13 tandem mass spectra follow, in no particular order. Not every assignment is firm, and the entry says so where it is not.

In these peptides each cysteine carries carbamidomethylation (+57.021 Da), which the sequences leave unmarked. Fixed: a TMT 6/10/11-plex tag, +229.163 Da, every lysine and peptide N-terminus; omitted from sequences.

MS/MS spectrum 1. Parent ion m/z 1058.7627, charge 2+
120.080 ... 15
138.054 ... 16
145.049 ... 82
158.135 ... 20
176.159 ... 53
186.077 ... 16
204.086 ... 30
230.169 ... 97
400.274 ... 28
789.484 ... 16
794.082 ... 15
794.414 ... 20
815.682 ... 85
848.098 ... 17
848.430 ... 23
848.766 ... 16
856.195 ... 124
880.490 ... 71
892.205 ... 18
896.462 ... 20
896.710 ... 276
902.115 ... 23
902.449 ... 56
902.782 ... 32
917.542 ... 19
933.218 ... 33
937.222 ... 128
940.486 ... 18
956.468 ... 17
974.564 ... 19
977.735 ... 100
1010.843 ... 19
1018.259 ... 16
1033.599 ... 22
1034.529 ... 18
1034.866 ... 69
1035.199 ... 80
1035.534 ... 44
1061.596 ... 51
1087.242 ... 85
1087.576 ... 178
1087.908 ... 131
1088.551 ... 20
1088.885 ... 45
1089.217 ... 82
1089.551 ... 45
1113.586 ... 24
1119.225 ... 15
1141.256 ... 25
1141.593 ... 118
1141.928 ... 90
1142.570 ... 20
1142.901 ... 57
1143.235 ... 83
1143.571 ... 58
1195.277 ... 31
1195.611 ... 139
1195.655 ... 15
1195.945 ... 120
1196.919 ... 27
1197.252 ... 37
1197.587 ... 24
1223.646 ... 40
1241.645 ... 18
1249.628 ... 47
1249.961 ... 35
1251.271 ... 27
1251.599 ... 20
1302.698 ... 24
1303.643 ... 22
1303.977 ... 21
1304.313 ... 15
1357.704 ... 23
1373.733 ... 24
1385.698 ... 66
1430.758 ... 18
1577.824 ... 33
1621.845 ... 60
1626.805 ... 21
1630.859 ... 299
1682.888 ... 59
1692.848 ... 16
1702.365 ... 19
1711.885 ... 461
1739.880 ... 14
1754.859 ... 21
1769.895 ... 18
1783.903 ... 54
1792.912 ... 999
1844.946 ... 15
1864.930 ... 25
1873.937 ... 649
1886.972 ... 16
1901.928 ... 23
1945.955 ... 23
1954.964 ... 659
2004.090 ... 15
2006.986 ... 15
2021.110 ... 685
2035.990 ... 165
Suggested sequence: not identified
Neutral mass: 2115.511 Da

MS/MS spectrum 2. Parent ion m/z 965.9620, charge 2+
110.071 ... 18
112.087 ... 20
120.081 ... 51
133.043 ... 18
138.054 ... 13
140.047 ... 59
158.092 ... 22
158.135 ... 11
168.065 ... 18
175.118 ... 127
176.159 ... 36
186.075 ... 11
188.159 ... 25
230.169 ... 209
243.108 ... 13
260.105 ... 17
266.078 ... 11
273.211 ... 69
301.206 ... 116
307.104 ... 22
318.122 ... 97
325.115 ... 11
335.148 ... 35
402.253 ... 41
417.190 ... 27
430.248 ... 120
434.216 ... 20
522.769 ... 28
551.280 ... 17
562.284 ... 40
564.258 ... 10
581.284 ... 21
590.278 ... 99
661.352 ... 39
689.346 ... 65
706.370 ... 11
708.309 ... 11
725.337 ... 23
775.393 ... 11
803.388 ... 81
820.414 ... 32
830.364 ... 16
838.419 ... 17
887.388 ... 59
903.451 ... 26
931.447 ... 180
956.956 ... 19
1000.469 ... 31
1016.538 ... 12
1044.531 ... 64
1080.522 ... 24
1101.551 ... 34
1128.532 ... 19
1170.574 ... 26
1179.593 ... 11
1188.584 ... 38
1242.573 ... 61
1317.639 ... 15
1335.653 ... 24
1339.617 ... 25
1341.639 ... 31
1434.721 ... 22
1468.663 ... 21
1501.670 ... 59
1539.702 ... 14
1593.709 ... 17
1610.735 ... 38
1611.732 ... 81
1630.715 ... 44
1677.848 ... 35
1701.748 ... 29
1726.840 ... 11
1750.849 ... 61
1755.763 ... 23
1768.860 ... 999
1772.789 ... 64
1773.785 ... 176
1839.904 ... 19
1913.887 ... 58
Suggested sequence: not identified
Neutral mass: 1929.909 Da

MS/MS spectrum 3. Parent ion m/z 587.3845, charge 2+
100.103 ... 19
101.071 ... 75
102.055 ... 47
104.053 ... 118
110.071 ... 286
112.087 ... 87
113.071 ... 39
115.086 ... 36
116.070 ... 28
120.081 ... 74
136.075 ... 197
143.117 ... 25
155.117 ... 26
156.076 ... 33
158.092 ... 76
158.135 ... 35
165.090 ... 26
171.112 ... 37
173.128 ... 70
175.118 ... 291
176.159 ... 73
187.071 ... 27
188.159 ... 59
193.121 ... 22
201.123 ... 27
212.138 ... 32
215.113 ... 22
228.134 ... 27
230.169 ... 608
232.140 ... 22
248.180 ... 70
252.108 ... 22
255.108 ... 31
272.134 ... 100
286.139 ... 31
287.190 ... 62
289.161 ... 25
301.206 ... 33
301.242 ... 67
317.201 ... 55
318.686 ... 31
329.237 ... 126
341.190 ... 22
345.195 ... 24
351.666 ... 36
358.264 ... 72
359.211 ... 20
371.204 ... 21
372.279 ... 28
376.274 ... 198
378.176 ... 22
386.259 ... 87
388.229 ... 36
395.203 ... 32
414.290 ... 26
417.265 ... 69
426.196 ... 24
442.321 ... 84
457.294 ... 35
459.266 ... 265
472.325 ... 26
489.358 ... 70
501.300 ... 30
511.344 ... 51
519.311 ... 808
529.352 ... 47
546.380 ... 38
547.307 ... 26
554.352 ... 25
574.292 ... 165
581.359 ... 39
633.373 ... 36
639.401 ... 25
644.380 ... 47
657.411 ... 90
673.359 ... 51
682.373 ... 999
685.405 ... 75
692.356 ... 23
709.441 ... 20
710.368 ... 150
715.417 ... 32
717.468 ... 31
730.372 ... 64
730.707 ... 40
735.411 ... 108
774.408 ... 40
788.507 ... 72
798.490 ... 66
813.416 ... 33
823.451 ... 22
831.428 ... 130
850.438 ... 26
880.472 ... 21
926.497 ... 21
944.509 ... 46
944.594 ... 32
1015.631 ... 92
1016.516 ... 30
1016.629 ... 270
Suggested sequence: none found
Neutral mass: 1172.754 Da

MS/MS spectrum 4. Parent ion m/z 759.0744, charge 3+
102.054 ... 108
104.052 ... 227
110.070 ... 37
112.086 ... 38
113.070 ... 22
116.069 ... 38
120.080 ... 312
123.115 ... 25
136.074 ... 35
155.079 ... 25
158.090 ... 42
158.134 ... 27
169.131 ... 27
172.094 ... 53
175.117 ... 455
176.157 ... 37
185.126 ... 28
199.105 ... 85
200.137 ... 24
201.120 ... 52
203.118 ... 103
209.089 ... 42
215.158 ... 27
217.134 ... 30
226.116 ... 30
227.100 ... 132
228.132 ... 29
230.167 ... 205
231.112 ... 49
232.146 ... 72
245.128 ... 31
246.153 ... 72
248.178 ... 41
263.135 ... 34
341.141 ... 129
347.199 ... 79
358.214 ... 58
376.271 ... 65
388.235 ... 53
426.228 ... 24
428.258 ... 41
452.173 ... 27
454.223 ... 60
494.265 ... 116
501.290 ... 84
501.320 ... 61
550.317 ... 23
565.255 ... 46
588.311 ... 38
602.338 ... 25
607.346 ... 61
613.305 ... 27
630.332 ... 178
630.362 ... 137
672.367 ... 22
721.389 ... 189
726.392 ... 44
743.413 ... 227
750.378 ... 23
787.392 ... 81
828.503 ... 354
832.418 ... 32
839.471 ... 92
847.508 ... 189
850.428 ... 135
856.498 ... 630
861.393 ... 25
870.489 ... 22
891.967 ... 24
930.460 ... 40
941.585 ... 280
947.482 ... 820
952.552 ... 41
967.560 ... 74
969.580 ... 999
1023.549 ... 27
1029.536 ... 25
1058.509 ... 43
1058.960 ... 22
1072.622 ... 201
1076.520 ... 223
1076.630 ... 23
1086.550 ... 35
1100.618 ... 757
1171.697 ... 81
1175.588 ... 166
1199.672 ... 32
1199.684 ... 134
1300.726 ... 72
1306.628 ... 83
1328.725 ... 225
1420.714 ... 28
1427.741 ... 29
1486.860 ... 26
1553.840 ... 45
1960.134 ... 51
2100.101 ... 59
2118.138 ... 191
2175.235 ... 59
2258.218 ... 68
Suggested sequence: no confident match
Neutral mass: 2274.201 Da

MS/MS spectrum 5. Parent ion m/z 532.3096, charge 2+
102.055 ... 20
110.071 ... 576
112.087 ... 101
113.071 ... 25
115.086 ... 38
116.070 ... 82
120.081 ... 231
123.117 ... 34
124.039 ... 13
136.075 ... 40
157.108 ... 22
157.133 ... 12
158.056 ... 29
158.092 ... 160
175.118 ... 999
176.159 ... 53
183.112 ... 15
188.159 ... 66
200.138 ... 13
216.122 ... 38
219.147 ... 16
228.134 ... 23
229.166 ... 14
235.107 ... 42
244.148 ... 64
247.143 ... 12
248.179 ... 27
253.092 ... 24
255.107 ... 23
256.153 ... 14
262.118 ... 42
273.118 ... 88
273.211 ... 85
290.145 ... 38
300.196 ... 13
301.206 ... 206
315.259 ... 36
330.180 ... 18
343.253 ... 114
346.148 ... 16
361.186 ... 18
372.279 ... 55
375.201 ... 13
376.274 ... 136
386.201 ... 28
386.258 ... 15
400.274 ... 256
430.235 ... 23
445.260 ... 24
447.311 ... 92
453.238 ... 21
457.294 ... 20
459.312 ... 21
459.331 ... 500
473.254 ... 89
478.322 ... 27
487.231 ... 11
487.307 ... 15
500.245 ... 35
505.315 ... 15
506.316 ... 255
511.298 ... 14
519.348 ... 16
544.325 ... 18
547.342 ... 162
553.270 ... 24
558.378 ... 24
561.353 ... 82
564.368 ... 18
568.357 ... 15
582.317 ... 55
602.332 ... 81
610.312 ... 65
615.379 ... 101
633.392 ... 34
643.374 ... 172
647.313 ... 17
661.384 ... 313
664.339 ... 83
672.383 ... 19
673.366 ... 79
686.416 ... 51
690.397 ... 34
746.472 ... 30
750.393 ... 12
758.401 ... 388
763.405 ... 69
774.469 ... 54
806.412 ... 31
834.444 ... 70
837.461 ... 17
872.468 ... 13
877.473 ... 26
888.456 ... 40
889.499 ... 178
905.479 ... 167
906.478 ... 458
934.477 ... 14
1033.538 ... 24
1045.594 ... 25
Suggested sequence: AVFNLDR (80%)
Neutral mass: 1062.605 Da
Peak labels:
imm R-17 112.087
imm F 120.081
y1-18 157.108
y1-17 158.092
y1 175.118
y2-17 273.118
a1 273.211
y2 290.145
b1 301.206
int(VFN) 361.186
a2 372.279
int(FNL) 375.201
y3-17 386.201
b2 400.274
y4-17 500.245
a3 519.348
b3 547.342
a4 633.392
b4-18 643.374
y5-17 647.313
b4 661.384
y5 664.339
a5 746.472
y6 763.405
b5 774.469
b6-17 872.468
b6 889.499

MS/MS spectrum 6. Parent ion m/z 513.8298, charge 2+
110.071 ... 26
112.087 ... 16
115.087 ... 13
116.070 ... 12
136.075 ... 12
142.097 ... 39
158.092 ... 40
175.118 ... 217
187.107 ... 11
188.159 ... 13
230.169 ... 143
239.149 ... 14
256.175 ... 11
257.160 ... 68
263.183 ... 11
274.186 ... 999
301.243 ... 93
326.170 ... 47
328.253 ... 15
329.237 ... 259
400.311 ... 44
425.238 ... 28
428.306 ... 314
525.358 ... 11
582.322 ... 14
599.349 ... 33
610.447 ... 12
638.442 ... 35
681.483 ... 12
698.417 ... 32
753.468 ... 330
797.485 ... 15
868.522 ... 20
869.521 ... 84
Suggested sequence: VVPLDVR (95%)
Calculated mass: 1025.6436 Da
Matched intensity: 90%
Protein's organism: Nematostella vectensis
Neutral mass: 1025.645 Da
Peak labels:
imm R-17 112.087
y1-17 158.092
y1 175.118
intact tag 230.169
y2-18 256.175
y2-17 257.160
y2 274.186
a1 301.243
int(PLD) 326.170
b1 329.237
a2 400.311
int(VPLD) 425.238
b2 428.306
b3 525.358
y5-17 582.322
y5 599.349
a4 610.447
b4 638.442
y6 698.417
b5 753.468

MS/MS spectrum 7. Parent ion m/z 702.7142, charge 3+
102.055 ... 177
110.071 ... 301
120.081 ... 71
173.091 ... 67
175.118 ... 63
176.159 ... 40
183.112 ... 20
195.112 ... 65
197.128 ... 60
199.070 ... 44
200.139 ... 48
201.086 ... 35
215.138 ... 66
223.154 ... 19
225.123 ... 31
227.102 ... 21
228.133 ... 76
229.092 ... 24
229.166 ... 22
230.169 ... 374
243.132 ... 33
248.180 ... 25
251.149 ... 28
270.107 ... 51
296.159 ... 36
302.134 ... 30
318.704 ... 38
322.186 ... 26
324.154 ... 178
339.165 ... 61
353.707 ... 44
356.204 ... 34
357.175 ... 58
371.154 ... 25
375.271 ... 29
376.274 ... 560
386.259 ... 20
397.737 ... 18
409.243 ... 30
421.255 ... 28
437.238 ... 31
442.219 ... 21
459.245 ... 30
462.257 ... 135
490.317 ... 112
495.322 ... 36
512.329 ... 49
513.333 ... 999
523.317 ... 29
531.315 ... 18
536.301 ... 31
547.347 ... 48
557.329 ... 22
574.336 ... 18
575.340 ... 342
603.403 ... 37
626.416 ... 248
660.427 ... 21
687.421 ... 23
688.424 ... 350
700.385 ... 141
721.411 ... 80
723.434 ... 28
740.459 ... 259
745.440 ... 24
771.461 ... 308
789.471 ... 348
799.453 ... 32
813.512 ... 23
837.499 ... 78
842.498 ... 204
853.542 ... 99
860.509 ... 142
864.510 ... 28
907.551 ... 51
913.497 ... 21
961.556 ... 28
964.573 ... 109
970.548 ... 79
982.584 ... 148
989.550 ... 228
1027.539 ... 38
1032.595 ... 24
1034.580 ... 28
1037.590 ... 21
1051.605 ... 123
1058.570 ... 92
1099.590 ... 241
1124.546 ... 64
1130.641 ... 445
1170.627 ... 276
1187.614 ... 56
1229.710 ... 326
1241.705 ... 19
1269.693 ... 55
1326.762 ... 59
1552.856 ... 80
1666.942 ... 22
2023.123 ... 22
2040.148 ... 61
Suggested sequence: unassigned
Neutral mass: 2105.121 Da

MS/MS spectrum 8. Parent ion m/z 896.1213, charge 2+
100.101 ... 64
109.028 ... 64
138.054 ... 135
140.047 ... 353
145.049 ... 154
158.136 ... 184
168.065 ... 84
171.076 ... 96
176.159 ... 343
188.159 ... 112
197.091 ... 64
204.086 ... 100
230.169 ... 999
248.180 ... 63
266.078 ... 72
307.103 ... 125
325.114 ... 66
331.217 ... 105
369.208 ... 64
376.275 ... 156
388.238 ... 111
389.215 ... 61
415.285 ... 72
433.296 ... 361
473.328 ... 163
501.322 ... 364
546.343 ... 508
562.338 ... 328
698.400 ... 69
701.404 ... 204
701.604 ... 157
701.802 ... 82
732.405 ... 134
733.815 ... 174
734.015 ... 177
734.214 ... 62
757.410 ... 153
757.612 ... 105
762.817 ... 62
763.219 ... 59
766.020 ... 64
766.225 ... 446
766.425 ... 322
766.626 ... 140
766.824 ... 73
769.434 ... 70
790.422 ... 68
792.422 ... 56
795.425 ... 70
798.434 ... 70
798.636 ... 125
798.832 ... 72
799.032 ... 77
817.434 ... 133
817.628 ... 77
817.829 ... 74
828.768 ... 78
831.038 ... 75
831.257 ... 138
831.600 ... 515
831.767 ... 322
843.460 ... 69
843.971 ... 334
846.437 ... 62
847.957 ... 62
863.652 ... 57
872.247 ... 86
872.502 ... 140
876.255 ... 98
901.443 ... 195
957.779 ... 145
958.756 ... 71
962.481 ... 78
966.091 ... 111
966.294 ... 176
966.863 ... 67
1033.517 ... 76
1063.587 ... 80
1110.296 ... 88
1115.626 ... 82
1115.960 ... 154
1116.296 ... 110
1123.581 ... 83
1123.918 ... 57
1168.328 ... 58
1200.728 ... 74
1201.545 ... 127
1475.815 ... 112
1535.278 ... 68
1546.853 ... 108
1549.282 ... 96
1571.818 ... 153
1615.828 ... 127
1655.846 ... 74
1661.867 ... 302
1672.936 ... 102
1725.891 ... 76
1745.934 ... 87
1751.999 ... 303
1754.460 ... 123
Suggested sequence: no reliable match
Neutral mass: 1790.228 Da

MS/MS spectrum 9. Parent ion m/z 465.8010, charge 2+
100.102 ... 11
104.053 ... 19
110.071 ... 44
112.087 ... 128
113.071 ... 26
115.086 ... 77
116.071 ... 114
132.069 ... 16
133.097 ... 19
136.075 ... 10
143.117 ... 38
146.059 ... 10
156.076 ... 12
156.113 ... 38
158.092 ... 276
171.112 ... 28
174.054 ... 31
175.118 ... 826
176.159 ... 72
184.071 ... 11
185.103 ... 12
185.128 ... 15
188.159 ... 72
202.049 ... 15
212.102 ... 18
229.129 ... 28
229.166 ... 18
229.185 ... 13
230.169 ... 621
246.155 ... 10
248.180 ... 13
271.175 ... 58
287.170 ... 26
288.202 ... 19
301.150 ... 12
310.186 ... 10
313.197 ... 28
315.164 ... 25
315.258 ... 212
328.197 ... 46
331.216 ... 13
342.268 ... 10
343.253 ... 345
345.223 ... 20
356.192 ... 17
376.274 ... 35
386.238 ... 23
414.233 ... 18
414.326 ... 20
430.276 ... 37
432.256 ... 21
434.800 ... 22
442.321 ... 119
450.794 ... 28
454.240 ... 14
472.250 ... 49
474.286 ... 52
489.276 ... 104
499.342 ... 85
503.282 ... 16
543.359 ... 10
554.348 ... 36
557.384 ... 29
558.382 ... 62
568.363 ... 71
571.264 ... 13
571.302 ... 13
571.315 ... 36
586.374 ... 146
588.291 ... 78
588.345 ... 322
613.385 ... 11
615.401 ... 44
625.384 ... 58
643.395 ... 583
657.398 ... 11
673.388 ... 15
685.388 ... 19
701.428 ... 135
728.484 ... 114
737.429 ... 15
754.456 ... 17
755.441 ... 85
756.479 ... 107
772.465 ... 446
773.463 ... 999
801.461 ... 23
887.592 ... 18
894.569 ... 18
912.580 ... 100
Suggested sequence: IVGSGLR (90%)
Calculated mass: 929.5861 Da
Matched intensity: 59%
Protein's organism: Nematostella vectensis
Neutral mass: 929.587 Da
Peak labels:
imm R-17 112.087
int(GL-28) 143.117
y1-17 158.092
int(GL) 171.112
y1 175.118
intact tag 230.169
y2-17 271.175
y2 288.202
int(VGSG) 301.150
int(GSGL) 315.164
a1 315.258
y3-17 328.197
b1 343.253
y3 345.223
a2 414.326
y4 432.256
b2 442.321
y5-17 472.250
y5 489.276
b3 499.342
a4 558.382
b4-18 568.363
y6-17 571.315
b4 586.374
y6 588.345
a5 615.401
b5-18 625.384
b5 643.395
a6 728.484
b6 756.479

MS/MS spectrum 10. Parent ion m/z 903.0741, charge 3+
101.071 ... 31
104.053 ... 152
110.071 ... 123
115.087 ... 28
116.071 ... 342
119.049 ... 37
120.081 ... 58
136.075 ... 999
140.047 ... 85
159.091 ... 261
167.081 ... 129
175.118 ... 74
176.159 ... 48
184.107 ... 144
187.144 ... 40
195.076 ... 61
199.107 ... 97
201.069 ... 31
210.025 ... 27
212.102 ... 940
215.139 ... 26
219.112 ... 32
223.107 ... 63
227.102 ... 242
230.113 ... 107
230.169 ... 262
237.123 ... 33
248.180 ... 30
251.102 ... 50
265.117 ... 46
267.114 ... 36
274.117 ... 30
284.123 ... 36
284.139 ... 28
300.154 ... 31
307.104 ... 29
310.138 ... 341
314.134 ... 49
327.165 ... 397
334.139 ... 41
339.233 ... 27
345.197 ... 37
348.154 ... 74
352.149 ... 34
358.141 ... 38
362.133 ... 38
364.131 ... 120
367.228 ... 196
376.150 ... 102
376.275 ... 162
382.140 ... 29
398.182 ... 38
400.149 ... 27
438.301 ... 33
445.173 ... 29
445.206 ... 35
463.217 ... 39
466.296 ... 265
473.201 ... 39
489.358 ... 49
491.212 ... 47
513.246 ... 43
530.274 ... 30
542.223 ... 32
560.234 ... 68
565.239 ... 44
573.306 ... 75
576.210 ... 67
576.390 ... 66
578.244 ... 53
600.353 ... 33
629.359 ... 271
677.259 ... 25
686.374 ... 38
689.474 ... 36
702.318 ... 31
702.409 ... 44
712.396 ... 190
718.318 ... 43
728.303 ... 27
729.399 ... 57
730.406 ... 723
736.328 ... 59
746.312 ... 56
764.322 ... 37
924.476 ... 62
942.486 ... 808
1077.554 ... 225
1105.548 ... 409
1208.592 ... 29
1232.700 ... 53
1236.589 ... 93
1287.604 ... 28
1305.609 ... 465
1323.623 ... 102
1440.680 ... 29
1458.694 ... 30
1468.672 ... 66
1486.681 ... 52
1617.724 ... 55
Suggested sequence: HVYTPDYMSYMPETYSWPNP (99%)
Calculated mass: 2706.1974 Da
Matched intensity: 80%
Protein's organism: Nematostella vectensis
Neutral mass: 2706.200 Da
Peak labels:
imm M 104.053
imm H 110.071
y1 116.071
imm Y 136.075
imm W 159.091
int(TP) 199.107
y2-18 212.102
int(SY-28) 223.107
int(PE) 227.102
y2 230.113
intact tag 230.169
int(YT-28) 237.123
int(SY) 251.102
int(YT) 265.117
int(SW) 274.117
int(WP) 284.139
y3-17 310.138
int(TPD) 314.134
y3 327.165
int(TYS-18) 334.139
a1 339.233
int(TYS) 352.149
int(MPE) 358.141
int(YMS-18) 364.131
b1 367.228
int(PDY) 376.150
int(YMS) 382.140
int(WPN) 398.182
a2 438.301
b2 466.296
int(PETY) 491.212
y4 513.246
int(PETYS) 578.244
b3 629.359
a4 702.409
b4-18 712.396
b4 730.406
y6-17 746.312
int(PETYSW) 764.322
b6-18 924.476
b6 942.486
a7 1077.554
b7 1105.548
a8 1208.592
b8 1236.589
b9-18 1305.609
b9 1323.623
a10 1458.694
b10-18 1468.672
b10 1486.681
b11 1617.724

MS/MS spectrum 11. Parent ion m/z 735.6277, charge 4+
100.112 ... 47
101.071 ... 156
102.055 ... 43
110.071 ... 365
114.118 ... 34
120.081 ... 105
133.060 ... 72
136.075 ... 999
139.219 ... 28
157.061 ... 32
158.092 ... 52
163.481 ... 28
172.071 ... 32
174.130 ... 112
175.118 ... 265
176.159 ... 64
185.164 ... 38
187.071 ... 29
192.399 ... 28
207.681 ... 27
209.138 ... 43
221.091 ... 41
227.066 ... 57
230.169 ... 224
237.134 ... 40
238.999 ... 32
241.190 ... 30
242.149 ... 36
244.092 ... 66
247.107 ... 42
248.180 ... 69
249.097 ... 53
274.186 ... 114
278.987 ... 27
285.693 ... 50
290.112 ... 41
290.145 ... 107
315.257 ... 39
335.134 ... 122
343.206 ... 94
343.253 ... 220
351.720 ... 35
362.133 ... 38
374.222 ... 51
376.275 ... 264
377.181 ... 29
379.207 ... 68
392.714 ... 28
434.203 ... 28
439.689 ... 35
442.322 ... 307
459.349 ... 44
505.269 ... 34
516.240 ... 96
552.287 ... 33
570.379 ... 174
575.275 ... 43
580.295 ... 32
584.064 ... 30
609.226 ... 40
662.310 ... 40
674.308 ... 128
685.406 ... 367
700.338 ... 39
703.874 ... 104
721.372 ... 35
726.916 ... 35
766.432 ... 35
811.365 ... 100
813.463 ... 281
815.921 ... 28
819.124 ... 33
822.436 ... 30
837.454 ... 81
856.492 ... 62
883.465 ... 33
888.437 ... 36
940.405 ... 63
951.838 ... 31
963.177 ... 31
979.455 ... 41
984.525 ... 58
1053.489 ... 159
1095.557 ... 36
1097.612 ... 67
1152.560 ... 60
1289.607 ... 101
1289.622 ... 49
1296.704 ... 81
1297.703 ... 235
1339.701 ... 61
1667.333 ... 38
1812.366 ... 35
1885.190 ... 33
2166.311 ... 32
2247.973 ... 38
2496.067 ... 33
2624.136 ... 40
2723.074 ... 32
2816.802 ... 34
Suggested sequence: LVQDQYGNYVIQHVLEHGTPEDR (99%)
Calculated mass: 2938.4776 Da
Matched intensity: 58%
Protein's organism: Nematostella vectensis
Neutral mass: 2938.482 Da
Peak labels:
imm Q 101.071
imm E 102.055
imm H 110.071
imm Y 136.075
y1-17 158.092
int(GN) 172.071
y1 175.118
int(HV-28) 209.138
int(YG) 221.091
intact tag 230.169
int(HV) 237.134
int(IQ) 242.149
int(QD) 244.092
y2 290.145
a1 315.257
int(YGN) 335.134
b1 343.253
int(NYV) 377.181
int(IQH) 379.207
int(GNYV) 434.203
b2 442.322
y4 516.240
b3 570.379
y6 674.308
b4 685.406
y12-18^2 700.338
y7 811.365
b5 813.463
y15-17^2 888.437
y8 940.405
y9 1053.489
y10 1152.560
y11 1289.622

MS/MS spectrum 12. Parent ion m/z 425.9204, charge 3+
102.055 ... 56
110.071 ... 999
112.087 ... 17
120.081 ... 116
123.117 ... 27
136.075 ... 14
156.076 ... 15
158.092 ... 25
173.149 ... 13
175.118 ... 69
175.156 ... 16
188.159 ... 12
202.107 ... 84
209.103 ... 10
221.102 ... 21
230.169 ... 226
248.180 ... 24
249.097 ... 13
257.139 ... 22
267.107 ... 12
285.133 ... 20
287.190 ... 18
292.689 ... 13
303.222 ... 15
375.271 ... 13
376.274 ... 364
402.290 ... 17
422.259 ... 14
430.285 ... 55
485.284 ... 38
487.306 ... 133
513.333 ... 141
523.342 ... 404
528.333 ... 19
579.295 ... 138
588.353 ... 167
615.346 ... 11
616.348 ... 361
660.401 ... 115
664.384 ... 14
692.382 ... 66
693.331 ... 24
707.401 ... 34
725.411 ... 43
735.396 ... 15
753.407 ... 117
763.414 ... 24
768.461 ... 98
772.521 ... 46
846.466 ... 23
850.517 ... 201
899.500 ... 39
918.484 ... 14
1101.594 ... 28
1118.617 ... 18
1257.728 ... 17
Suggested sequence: GYEIAHK (65%)
Neutral mass: 1274.739 Da
Peak labels:
imm E 102.055
imm H 110.071
imm Y 136.075
intact tag 230.169
b1 287.190
y3^2 292.689
y1 376.274
a2 422.259
y2 513.333
b3 579.295
a4 664.384
b4 692.382
b5 763.414

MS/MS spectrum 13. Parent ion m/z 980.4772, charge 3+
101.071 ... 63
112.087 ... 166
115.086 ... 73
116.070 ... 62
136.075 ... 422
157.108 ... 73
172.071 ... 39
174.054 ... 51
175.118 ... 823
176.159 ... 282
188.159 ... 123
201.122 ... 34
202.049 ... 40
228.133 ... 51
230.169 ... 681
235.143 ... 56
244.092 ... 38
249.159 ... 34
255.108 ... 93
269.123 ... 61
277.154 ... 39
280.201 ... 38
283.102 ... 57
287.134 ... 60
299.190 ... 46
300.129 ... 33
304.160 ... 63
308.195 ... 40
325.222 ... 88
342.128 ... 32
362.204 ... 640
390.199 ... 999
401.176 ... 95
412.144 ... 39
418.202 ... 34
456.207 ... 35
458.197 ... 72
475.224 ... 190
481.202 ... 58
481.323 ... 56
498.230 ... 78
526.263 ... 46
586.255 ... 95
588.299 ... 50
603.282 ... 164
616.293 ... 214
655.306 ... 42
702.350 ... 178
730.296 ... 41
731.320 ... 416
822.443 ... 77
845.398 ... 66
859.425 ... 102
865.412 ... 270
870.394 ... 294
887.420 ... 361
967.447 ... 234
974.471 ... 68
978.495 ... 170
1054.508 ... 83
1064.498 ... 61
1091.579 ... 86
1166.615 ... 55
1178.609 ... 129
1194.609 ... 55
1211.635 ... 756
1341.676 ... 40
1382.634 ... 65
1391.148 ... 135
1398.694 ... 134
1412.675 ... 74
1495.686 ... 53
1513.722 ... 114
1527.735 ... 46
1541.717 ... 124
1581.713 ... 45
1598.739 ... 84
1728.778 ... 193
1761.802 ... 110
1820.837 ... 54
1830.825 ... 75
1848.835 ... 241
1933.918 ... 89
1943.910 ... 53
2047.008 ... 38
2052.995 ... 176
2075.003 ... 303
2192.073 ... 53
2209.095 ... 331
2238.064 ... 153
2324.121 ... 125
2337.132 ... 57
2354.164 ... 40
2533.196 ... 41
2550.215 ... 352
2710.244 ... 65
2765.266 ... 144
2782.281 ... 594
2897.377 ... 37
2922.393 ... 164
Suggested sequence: not identified
Neutral mass: 2938.410 Da

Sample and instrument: Sample source (organism): Nematostella vectensis. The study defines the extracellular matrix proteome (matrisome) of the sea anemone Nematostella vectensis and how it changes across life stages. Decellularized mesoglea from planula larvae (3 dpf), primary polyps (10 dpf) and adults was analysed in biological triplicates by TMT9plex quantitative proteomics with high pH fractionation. The digest was prepared with trypsin. The experiment used Q Exactive as its mass spectrometer.